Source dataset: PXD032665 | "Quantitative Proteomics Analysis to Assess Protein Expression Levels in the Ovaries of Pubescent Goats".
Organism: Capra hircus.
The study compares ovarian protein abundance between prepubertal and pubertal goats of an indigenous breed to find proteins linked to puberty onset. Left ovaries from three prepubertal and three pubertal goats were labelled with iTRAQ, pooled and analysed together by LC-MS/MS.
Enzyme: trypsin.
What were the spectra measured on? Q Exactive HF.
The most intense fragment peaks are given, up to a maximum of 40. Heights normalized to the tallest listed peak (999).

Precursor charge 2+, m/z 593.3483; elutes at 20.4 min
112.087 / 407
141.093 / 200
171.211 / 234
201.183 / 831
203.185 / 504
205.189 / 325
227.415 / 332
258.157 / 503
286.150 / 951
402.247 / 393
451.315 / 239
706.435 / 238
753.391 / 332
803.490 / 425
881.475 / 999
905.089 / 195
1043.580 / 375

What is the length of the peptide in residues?
Length: 8 residues.

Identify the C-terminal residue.
K (lysine).

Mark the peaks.
y1 +K[+304.2054] (451.315); y4 +PTG (706.435); y5 +P (803.490); y5^2 (402.247); b2 +[+42.0106]-SR (286.150); a2 (258.157); Imm-R-NH3 (112.087)

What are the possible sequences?
[+42.0106]-SRPPPTGK[+304.2054] (confidence 98%)

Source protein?
Rho-associated protein kinase (ROCK2, A0A452EFS7), residues 2 to 9.

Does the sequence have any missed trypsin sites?
No missed cleavages.